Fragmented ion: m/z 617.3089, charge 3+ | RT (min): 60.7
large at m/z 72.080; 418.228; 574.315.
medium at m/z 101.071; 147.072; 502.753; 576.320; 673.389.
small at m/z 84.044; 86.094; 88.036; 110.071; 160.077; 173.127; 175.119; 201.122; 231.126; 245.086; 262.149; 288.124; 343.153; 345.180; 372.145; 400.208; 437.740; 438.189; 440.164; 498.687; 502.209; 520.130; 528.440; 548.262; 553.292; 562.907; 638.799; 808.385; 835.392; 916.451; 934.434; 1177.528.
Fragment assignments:
y4: 418.228
y6: 574.315
y7: 673.389
b2: 201.122
b5: 548.262
b8: 835.392
b9: 934.434
b11: 1177.528
y4-H2O: 400.208
b9-H2O: 916.451
a2: 173.127
V immonium: 72.080
E-H2O immonium: 84.044
L/I immonium: 86.094
Q immonium: 101.071
Proposed peptides:
  LSAFETGEVDQVGVPSSK 90%
Modifications: none
Precursor mass error: -3.1 ppm
Cleavages seen: 7 of 17
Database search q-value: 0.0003
Residues the ladder does not order: L1-S2, A3-E5, T6-E8, D10-Q11, G13-V14, P15-K18

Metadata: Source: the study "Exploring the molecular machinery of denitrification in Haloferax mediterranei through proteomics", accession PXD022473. Origin (species): Haloferax mediterranei ATCC 33500. Conditions of this sample: strain: R-4 (ATCC 33500); material: membrane fraction (detergent micelles); genotype: wild type; treatment: anaerobic with 50 mM nitrate (denitrifying); time: 6 days anaerobic incubation; medium: 20% salt water with 0.5% yeast extract; extract: Triton X-100 solubilised membrane proteins; method: reversed-phase peptide LC, positive ESI QTOF, Auto MS/MS. For digestion, trypsin was used. Fragmentation mode: CID.